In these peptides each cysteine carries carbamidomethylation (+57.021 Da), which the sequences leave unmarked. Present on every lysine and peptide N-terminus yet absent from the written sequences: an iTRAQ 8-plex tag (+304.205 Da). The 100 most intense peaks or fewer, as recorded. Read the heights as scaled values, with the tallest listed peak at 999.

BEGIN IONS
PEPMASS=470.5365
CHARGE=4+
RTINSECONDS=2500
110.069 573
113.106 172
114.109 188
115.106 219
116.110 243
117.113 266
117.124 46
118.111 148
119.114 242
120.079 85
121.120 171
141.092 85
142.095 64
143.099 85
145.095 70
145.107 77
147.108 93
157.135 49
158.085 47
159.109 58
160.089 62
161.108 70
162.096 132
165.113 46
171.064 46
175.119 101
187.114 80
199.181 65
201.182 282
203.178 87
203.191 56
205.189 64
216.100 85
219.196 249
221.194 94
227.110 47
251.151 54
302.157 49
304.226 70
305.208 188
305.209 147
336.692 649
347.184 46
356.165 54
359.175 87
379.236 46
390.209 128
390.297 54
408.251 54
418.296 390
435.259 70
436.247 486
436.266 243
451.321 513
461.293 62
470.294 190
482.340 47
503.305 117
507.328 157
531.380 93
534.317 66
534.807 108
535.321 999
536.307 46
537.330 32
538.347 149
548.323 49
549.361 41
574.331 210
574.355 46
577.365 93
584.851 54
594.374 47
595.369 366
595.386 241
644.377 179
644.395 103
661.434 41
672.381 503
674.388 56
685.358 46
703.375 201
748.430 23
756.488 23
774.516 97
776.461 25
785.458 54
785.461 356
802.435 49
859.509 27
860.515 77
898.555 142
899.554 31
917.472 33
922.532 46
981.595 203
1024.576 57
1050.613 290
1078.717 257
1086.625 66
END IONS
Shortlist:
- MVHILTSVVGSK (confidence 99%)
PTMs: only the fixed ones
Elemental formula: C70[13C]14H147N21[15N]2O22S
Error: -2.8 ppm
Matched intensity: 53%
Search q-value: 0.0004
Species: Mus musculus
Residues whose order the peaks leave open: T6-S7
Peak annotations:
110.07 H immonium
113.11 reporter ion
114.11 reporter ion
115.11 reporter ion
116.11 reporter ion
117.11 reporter ion
118.11 reporter ion
119.11 reporter ion
121.12 reporter ion
251.15 internal-HI
305.21 whole tag
336.69 b3(2+)
408.25 a1
436.25 b1
451.32 y1
507.33 a2
534.81 b7-18(2+)
535.32 b2
538.35 y2
577.37 y3-18
595.37 y3
644.38 a3
672.38 b3
785.46 b4
898.56 b5
899.55 b5 13C
981.60 y7
1086.63 b7
Likely interfering peptide: LLKDVEALSQR (4+), giving y1 175.12, y3 390.21, b2 531.38, y5 574.33, y6 703.38, y7 802.44

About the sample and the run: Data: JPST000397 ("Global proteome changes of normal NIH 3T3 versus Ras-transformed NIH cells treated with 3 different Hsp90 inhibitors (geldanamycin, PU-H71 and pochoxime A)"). Biological source: Mus musculus. Enzymatic digestion was performed using trypsin. Acquisition was done on TripleTOF 5600.